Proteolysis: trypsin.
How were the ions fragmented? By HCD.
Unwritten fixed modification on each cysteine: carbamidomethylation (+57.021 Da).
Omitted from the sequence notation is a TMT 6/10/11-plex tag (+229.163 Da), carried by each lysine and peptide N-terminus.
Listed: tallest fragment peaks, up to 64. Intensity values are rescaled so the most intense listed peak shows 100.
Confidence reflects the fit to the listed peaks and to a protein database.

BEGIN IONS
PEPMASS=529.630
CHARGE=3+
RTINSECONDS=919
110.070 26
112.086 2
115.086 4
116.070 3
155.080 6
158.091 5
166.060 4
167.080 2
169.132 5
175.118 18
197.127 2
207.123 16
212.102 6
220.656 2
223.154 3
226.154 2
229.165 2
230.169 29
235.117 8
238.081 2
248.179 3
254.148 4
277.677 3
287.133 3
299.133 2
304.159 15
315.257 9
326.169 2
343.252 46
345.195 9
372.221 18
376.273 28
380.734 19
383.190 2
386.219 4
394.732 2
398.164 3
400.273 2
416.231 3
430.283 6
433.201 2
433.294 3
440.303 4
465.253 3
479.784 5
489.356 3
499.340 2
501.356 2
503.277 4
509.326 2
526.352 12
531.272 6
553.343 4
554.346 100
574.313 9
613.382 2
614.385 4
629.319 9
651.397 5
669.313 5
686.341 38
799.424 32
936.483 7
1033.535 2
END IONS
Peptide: LPNPHLGPVEER - uncertain; or IPNPHLGPVEER - uncertain
The sequence fits with Ile and with Leu.
Ions assigned, taking the likeliest candidate:
- 175.12: y(1)
- 304.16: y(2)
- 433.20: y(3)
- 629.32: y(5)
- 686.34: y(6)
- 799.42: y(7)
- 936.48: y(8)
- 1033.54: y(9)
- 343.25: b(1)
- 440.30: b(2)
- 554.35: b(3)
- 651.40: b(4)
- 394.73: b(5)^2+
- 479.78: b(7)^2+
- 158.09: y(1)-NH3
- 287.13: y(2)-NH3
- 669.31: y(6)-NH3
- 386.22: b(5)-NH3^2+
- 315.26: a(1)
- 526.35: a(3)
- 155.08: int. GP
- 169.13: int. PV-CO
- 197.13: int. PV
- 207.12: int. PH-CO
- 212.10: int. PN
- 235.12: int. PH
- 254.15: int. GPV
- 326.17: int. PVE
- 383.19: int. GPVE
- 110.07: H immonium
- 112.09: R-NH3 immonium
- 230.17: intact tag